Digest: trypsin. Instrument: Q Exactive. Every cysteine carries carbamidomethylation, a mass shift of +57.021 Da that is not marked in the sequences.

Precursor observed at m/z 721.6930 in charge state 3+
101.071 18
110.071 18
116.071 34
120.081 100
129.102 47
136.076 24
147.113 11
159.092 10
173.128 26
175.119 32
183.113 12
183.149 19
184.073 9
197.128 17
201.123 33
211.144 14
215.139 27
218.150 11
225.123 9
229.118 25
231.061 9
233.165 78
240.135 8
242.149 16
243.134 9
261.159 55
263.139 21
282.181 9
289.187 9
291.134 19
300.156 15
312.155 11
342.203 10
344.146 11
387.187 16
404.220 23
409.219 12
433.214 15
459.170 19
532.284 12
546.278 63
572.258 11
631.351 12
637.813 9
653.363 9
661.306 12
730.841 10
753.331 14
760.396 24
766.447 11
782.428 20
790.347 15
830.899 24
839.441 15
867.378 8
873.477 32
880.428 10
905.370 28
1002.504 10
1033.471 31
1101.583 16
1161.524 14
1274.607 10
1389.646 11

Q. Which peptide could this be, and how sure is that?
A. IFE[Methyl]VSLADLQKDEDHSFR (high)

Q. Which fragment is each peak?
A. 120.081: immonium F | 233.165: a2 | 546.278: y4 | 261.159: b2 | 201.123: int(SL) | 175.119: y1 | 1033.471: y8 | 905.370: y7 | 215.139: int(E[Methyl]V-CO) | 173.128: int(SL-CO) | 229.118: int(DL) | 830.899: y14++ | 404.220: b3 | 263.139: int(FE[Methyl]-CO) | 291.134: int(FE[Methyl]) | 110.071: immonium H | 101.071: immonium Q | 387.187: int(SLAD) | 242.149: int(LQ) | 790.347: y6 | 300.156: int(LAD) | 1161.524: y9 | 661.306: y5 | 183.113: int(SL-H2O) | 409.219: y3 | 572.258: y9-H2O++ | 1389.646: y11 | 1274.607: y10 | 880.428: y15++ | 730.841: y12++ | 243.134: int(E[Methyl]V) | 225.123: int(E[Methyl]V-H2O) | 637.813: y10++